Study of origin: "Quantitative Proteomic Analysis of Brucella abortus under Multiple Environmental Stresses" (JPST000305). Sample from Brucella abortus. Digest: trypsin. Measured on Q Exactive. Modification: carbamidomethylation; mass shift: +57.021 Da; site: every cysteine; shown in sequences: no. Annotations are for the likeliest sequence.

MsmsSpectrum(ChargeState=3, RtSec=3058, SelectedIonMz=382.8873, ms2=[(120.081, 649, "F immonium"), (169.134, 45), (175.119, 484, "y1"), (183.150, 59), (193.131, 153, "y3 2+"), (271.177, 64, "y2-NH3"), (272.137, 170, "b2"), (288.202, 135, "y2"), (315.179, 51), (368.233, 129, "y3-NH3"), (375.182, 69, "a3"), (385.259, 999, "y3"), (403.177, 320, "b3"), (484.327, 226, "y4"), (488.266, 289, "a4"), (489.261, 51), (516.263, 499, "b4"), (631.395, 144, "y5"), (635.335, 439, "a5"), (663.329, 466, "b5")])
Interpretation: RDMIFVPLR
Conf.: confident, 99%
Modifications: none; Formula: C52H87N15O12S; Error: +1.9 ppm; Matched intensity: 96%; Bond coverage: 7 of 8; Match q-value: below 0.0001; Protein: Small ribosomal subunit protein uS5 (rpsE, Q57CS5); Organism: Brucella abortus; Neutral mass: 1145.640 Da